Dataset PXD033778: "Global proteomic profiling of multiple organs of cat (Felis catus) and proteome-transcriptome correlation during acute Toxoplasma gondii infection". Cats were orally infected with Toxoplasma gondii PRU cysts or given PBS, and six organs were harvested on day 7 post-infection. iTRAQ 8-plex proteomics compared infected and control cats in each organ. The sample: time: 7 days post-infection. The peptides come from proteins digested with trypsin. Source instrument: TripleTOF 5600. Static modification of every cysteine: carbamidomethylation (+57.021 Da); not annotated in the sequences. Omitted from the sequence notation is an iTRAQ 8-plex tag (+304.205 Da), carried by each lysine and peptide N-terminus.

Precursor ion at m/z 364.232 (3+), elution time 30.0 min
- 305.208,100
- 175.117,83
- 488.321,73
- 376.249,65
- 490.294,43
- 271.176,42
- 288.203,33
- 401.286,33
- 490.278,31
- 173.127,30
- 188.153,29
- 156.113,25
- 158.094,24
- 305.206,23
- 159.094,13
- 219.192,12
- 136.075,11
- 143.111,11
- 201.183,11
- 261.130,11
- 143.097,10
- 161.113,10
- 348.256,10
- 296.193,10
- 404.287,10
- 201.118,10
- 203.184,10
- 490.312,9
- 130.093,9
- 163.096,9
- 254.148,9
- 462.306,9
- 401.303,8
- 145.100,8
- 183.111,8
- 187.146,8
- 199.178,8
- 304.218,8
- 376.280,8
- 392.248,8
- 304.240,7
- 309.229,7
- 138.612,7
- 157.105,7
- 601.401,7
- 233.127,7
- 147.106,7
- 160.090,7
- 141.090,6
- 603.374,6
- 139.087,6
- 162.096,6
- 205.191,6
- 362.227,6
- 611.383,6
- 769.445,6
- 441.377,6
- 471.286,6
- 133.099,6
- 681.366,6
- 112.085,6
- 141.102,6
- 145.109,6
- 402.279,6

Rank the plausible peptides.
ANLSLLR
Confidence in the match: 98%
Next best: -

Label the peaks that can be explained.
{"175.117": "y1+", "288.203": "y2+", "401.286": "y3+", "488.321": "y4+", "601.401": "y5+", "376.249": "b1+", "490.294": "b2+", "603.374": "b3+", "158.094": "y1-NH3+", "271.176": "y2-NH3+", "471.286": "y4-NH3+", "348.256": "a1+", "112.085": "immonium R-NH3"}